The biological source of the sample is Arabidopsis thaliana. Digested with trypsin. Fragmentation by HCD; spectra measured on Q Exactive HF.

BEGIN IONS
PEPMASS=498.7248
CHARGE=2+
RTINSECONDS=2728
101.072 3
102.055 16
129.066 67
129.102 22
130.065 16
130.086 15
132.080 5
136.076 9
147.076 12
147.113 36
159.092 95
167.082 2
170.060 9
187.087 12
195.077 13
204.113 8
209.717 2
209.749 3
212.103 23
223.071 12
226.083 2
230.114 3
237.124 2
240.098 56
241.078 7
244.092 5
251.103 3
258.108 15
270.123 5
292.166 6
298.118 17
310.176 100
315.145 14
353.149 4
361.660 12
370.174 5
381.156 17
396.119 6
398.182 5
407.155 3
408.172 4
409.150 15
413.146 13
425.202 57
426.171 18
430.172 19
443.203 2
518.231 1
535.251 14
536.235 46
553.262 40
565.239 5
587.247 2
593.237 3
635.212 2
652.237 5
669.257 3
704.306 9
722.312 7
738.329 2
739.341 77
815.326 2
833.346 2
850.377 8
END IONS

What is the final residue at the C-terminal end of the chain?
Lysine, written K.

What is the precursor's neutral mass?
Neutral mass: 995.435 Da; formula: (m/z − 1.00728) × 2.

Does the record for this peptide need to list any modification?
No, nothing to report.

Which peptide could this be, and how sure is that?
EQWQDYK (0.99)

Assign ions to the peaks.
101.07 is Imm-Q; 102.06 is a1; 129.10 is y1-H2O; 130.09 is y1-NH3; 136.08 is Imm-Y; 147.11 is y1; 159.09 is Imm-W; 230.11 is a2; 240.10 is b2-H2O; 244.09 is int. QD; 258.11 is b2; 292.17 is y2-H2O; 310.18 is y2; 315.15 is int. QW; 361.66 is y5-NH3 2+; 370.17 is y5 2+; 407.16 is int. QDY; 408.17 is y3-NH3; 425.20 is y3; 430.17 is int. WQD; 443.20 is int. QWQ; 535.25 is y4-H2O; 536.24 is y4-NH3; 553.26 is y4; 593.24 is int. WQDY; 669.26 is b5-H2O; 722.31 is y5-NH3; 739.34 is y5; 850.38 is y6-NH3

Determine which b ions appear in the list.
b2.

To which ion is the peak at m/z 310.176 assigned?
The peak at m/z 310.176 comes from y2, that is, the last 2 residues (YK), charge 1+.

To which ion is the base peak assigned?
mz=310.176; ion=y2; description=the last 2 residues (YK), charge 1+

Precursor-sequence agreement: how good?
Theory gives m/z 498.7247; the error is then +0.2 ppm.